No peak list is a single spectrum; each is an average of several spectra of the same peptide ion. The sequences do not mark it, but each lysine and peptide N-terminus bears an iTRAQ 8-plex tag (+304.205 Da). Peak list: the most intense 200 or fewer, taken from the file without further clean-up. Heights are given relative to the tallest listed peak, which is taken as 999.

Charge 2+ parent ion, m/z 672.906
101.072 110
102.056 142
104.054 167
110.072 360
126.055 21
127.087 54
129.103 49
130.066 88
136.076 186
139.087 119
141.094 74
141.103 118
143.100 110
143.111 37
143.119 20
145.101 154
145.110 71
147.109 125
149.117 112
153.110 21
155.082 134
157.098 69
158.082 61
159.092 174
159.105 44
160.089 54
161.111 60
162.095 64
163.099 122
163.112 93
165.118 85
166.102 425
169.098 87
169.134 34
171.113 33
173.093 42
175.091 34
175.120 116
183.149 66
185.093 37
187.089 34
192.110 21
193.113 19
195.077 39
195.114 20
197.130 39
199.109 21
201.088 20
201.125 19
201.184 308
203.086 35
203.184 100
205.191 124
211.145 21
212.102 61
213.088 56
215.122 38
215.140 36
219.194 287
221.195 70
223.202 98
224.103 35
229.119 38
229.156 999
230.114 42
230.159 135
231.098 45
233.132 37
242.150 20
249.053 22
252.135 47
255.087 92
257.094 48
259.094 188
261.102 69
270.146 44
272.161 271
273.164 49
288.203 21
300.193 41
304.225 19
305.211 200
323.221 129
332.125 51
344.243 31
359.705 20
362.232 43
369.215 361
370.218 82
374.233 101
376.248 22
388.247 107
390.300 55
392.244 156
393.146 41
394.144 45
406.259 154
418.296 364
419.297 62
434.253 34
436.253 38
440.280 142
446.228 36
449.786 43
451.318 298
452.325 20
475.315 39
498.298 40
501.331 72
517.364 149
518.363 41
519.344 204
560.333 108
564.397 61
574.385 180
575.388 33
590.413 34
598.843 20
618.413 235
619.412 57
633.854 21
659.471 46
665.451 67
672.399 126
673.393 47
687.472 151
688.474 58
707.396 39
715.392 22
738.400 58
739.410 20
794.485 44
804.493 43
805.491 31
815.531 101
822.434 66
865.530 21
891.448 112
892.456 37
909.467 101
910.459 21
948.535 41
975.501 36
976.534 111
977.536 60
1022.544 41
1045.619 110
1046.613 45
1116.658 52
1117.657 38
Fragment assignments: 229.156: y2 +PL; 300.193: y3 +A; 418.296: b1 +I; 517.364: b2 +V; 574.385: b3 +G; 687.472: b4 +L; 815.531: b5 +Q; 1045.619: b7 +TE; 1116.658: b8 +A; 211.145: y2-H2O; 390.300: a1; 659.471: a4; 101.072: immonium Q; 102.056: immonium E; 305.211: intact tag; 230.159: y2 iso1; 419.297: b1 iso1; 518.363: b2 iso1; 575.388: b3 iso1; 688.474: b4 iso1; 1046.613: b7 iso1; 1117.657: b8 iso1
Putative peptide: IVGLQTEAPL (firm, 99%)
PTMs: only the fixed ones; Monoisotopic mass: 1343.7967 Da; Matched intensity: 23%; Backbone bonds with an ion: 7 of 9; Protein's organism: Escherichia coli; Stretches of unproven order: T6-E7, P9-L10

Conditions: The sample originates from Escherichia coli. Frag. method: HCD.